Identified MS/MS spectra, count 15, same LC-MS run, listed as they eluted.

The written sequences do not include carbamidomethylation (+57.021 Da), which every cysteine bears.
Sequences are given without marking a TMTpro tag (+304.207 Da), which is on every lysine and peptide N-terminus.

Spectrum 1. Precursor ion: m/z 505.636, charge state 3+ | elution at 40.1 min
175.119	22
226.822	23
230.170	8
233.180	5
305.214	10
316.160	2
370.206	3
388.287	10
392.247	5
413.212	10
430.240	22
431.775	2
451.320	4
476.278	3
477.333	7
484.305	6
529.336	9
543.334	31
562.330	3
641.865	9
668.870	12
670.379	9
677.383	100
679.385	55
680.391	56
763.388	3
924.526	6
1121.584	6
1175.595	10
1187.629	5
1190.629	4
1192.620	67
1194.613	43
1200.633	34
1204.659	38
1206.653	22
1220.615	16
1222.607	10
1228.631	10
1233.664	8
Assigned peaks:
y1 175.12
intact tag 305.21
y3-NH3 316.16
b1 392.25
y4-NH3 413.21
y4 430.24
y5++ 431.78
b4++ 543.33
y7++ 562.33
ID: SNFKPSAR (90%)
Mods: only the fixed ones
Theoretical neutral mass: 1513.8862 Da

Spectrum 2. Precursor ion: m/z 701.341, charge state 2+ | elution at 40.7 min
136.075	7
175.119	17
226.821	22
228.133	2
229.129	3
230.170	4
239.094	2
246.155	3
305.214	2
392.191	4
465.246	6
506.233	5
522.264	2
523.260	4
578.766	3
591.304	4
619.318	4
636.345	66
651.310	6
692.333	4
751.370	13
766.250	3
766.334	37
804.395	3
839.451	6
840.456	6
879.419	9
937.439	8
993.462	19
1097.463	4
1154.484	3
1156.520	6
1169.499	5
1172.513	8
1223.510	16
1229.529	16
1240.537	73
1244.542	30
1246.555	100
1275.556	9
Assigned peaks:
imm Y 136.08
y1 175.12
internal-LN 228.13
y2-NH3 229.13
y2 246.16
intact tag 305.21
y3-NH3 392.19
b1 465.25
y4-NH3 506.23
b2 522.26
y4 523.26
y5-NH3 619.32
y5 636.35
b3 651.31
precursor-H2O++ 692.33
y6 751.37
b4 766.33
b5 879.42
y8 937.44
b6 993.46
b7 1156.52
ID: CGEDLNYAR (99%)
Mods: only the fixed ones
Theoretical neutral mass: 1400.6679 Da

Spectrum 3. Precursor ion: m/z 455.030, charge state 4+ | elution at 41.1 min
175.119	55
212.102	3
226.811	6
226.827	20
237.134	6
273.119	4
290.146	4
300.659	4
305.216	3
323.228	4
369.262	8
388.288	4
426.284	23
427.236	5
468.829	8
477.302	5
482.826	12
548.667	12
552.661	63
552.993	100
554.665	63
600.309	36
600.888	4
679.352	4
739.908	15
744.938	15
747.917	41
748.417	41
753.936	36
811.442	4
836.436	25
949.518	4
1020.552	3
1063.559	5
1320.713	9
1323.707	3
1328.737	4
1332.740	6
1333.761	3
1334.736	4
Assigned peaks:
y1 175.12
y2-NH3 273.12
y2 290.15
y5++ 300.66
intact tag 305.22
b1++ 369.26
b2++ 426.28
y7++ 427.24
b3++ 482.83
y5 600.31
b5-NH3++ 600.89
internal-PRPNVD 679.35
y7-NH3 836.44
y8-NH3 949.52
y9-NH3 1063.56
ID: KNLPRPNVDR (99%)
Mods: only the fixed ones
Theoretical neutral mass: 1816.0928 Da

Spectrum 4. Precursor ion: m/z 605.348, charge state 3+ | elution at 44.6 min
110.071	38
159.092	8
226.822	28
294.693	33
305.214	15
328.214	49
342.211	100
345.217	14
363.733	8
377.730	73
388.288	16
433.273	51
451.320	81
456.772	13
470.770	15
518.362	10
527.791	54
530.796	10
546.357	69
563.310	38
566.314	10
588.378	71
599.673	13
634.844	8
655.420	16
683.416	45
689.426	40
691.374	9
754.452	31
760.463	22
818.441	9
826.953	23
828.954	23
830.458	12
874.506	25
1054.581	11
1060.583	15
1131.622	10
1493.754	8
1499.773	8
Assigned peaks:
imm H 110.07
imm W 159.09
y2++ 294.69
intact tag 305.21
b3++ 342.21
y3++ 345.22
b4++ 377.73
b1 433.27
y1 451.32
b5++ 470.77
a2 518.36
b6++ 527.79
y6++ 530.80
b2 546.36
b7++ 563.31
y7++ 566.31
y2 588.38
precursor-NH3+++ 599.67
y8++ 634.84
a3 655.42
b3 683.42
y3 689.43
b4 754.45
y4 760.46
y5 874.51
b6 1054.58
y6 1060.58
y7 1131.62
ID: QLHAWNATHK (99%)
Mods: only the fixed ones
Theoretical neutral mass: 1813.0244 Da

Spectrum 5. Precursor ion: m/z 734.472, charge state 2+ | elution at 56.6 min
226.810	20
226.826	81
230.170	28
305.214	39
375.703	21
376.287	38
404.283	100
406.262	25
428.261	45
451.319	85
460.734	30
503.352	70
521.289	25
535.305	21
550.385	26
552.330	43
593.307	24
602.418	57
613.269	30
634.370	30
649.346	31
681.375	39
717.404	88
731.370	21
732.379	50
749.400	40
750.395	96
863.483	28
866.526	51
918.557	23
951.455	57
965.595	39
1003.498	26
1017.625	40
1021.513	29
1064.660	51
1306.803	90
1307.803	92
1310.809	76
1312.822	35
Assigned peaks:
intact tag 305.21
a1 376.29
b1 404.28
y1 451.32
b2 503.35
y2 550.39
b3 602.42
y6 866.53
b7 918.56
y7 965.60
b8 1017.63
y8 1064.66
ID: VVVGSTAVK (99%)
Mods: only the fixed ones
Theoretical neutral mass: 1466.9318 Da
Probable co-eluting peptide: TENTIETGVGYSTDVGPR, 3+, precursor 734.04. Ions: y4 428.26, b2 535.31, b3 649.35, y7 731.37, b4 750.40, b5 863.48, y9 951.46

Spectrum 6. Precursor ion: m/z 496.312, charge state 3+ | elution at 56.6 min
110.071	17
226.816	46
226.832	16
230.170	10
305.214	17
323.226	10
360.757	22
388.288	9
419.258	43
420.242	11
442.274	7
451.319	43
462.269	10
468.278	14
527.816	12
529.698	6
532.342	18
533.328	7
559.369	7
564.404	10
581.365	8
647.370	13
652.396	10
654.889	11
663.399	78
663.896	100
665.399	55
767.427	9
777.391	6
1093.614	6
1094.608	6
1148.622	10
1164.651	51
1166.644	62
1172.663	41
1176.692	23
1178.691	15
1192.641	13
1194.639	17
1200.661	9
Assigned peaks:
intact tag 305.21
y3++ 360.76
y1 451.32
b5++ 462.27
b1 468.28
y2 564.40
b2 581.37
b3 652.40
b4 767.43
ID: YLADRLK (90%)
Mods: only the fixed ones
Theoretical neutral mass: 1485.9164 Da

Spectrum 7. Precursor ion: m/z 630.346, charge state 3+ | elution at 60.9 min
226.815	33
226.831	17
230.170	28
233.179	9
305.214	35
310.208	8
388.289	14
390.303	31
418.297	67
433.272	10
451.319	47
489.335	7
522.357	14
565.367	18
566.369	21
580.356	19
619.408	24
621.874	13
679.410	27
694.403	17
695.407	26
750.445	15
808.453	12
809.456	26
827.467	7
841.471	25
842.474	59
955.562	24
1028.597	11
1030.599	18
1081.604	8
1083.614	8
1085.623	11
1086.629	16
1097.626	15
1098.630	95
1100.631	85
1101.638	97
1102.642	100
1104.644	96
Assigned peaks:
intact tag 305.21
y3++ 310.21
b1 433.27
y1 451.32
y2 522.36
y3 619.41
b3 679.41
b4 750.45
ID: QFVACQMTPAK (90%)
Mods: only the fixed ones
Theoretical neutral mass: 1888.0196 Da

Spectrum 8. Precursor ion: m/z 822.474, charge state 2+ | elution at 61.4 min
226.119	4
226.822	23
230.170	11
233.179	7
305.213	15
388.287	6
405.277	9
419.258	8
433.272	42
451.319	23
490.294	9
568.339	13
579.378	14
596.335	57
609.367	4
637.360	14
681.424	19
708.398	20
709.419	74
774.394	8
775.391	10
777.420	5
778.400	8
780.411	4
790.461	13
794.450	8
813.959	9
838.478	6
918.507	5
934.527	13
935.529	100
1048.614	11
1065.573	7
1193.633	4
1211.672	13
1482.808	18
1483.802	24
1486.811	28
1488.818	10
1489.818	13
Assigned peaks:
internal-PQ 226.12
intact tag 305.21
a1 405.28
b1 433.27
y1 451.32
a2 568.34
y2 579.38
b2 596.34
a3 681.42
b3 709.42
precursor-NH3++ 813.96
y4 838.48
y5-NH3 918.51
b5 934.53
y5 935.53
y6 1048.61
b6 1065.57
b7 1193.63
y7 1211.67
ID: QYLPQMQK (99%)
Mods: only the fixed ones
Theoretical neutral mass: 1642.9362 Da

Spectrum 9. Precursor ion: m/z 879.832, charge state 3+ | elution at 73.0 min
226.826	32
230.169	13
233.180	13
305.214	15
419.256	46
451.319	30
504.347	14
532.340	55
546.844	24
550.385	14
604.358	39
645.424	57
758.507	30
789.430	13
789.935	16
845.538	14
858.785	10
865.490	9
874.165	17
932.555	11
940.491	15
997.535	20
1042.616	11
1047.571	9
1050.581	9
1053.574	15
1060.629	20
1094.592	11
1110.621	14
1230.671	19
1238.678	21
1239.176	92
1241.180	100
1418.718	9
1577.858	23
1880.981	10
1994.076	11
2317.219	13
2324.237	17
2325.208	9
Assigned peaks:
intact tag 305.21
b1 419.26
y1 451.32
a2 504.35
b2 532.34
y6++ 546.84
y2 550.39
y7++ 604.36
b3 645.42
b4 758.51
y11++ 789.43
y11++ isotope 789.94
b5 845.54
y14++ 940.49
b7-H2O 1042.62
y16++ 1053.57
b7 1060.63
y11 1577.86
ID: NIILSSQPGTDDRVTWVK (99%)
Mods: only the fixed ones
Theoretical neutral mass: 2636.4783 Da

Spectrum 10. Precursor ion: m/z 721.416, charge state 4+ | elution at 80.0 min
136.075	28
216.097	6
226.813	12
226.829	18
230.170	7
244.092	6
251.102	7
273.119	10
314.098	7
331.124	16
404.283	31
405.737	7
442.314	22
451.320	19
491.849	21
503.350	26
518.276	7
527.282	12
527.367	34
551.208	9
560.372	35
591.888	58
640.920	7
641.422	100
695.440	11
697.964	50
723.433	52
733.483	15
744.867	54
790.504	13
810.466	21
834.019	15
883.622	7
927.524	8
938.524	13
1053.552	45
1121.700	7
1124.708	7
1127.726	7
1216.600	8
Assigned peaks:
imm Y 136.08
internal-SQ 216.10
internal-QD 244.09
internal-YS 251.10
internal-SNA 273.12
internal-SQD 331.12
b1 404.28
y2++ 442.31
y1 451.32
y3++ 491.85
b2 503.35
y4++ 527.37
b3 560.37
y5++ 591.89
y6++ 641.42
a4 695.44
y7++ 697.96
b4 723.43
y8++ 733.48
y9++ 790.50
b5 810.47
y10++ 834.02
y2 883.62
b6 938.52
b7 1053.55
ID: VVGYSQDYSNAIVEAVKK (99%)
Mods: only the fixed ones
Theoretical neutral mass: 2881.6371 Da

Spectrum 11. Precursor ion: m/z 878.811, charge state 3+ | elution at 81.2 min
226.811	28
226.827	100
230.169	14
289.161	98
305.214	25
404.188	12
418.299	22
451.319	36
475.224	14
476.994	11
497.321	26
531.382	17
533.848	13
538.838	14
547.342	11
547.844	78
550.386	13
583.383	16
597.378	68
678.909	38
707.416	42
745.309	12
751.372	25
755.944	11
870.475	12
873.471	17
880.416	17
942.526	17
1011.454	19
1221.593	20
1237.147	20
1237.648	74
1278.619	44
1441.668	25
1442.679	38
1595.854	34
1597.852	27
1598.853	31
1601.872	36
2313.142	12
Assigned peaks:
y2 289.16
intact tag 305.21
y3 404.19
y4 475.22
b3++ 497.32
b4-H2O++ 538.84
b4++ 547.84
b5++ 597.38
b6++ 678.91
b7++ 707.42
y6 751.37
b8++ 755.94
y7 880.42
b11++ 942.53
y8 1011.45
y10 1221.59
y11 1278.62
y12 1441.67
y12 isotope 1442.68
ID: KQQTVYGPLMEYIADNR (99%)
Mods: only the fixed ones
Theoretical neutral mass: 2633.4133 Da

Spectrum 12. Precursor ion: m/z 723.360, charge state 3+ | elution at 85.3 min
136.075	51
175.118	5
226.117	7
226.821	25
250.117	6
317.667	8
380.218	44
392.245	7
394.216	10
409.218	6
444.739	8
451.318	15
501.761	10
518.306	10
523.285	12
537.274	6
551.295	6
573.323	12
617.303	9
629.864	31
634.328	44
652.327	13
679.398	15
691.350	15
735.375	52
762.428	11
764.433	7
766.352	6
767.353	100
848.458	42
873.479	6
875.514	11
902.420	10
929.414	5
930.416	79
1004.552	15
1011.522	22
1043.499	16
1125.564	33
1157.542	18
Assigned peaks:
imm Y 136.08
y1 175.12
internal-PQ 226.12
y5++ 317.67
b1 392.25
y3 409.22
b2 523.29
y4 537.27
y5-NH3 617.30
y5 634.33
b3 652.33
y6 735.38
b4 767.35
y7 848.46
a5 902.42
b5 930.42
y8 1011.52
b6 1043.50
y9 1125.56
b7 1157.54
ID: SMEDYINYITPQFSR (99%)
Mods: only the fixed ones
Theoretical neutral mass: 2167.0580 Da

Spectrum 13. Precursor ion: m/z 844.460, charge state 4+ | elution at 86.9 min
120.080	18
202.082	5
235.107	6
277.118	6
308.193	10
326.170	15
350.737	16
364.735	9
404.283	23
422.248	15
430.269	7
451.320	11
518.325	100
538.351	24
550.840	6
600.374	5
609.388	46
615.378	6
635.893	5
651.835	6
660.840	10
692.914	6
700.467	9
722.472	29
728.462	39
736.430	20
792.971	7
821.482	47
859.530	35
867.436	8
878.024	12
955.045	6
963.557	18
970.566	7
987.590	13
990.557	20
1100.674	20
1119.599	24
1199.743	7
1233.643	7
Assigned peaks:
imm F 120.08
internal-NS 202.08
internal-FE 277.12
internal-PID 326.17
b1 404.28
y5++ 430.27
y1 451.32
b2 518.33
y2 538.35
y7++ 550.84
y8++ 600.37
y3 609.39
b3 615.38
y9++ 635.89
y10++ 692.91
a4 700.47
y4 722.47
b4 728.46
y11++ 736.43
y12++ 792.97
y13++ 821.48
y5 859.53
y14++ 878.02
y16-NH3++ 955.05
y16++ 963.56
y6-NH3 970.57
y6 987.59
b6 990.56
y7 1100.67
b7 1119.60
y8 1199.74
b8 1233.64
ID: VNPIDFENSEGNLGLSNAVLQHLASK (99%)
Mods: only the fixed ones
Theoretical neutral mass: 3373.8127 Da

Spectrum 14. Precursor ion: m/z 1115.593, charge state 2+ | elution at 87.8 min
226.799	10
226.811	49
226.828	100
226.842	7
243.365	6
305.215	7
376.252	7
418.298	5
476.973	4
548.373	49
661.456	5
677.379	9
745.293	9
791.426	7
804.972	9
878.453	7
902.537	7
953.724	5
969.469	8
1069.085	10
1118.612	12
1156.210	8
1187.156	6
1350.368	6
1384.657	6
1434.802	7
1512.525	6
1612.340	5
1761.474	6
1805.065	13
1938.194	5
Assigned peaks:
intact tag 305.22
b1 376.25
y2 548.37
y3 661.46
b4 677.38
b5 791.43
b6 878.45
ID: ATAENSWGFDWLPK (90%)
Mods: only the fixed ones
Theoretical neutral mass: 2229.1715 Da

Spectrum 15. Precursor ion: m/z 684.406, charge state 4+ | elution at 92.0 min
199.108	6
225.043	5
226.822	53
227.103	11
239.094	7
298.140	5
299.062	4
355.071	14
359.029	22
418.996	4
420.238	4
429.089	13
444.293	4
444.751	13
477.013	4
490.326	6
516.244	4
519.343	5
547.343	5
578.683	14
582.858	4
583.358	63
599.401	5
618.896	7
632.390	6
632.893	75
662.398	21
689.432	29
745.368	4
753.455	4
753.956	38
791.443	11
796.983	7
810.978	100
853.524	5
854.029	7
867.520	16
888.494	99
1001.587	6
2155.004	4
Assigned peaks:
internal-PE-CO 199.11
internal-PE 227.10
internal-PEA 298.14
y4 444.29
y8++ 444.75
b3++ 490.33
internal-PEAFA 516.24
a2 519.34
b2 547.34
b5++ 583.36
b6++ 632.89
y6 662.40
b7++ 689.43
b8++ 753.96
y7 791.44
b9++ 810.98
b10++ 867.52
y8 888.49
y9 1001.59
ID: LEKGEVLENLIPEAFAVVR (99%)
Mods: only the fixed ones
Theoretical neutral mass: 2733.5926 Da

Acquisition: The proteins were cleaved with trypsin. Instrument: Orbitrap Fusion Lumos.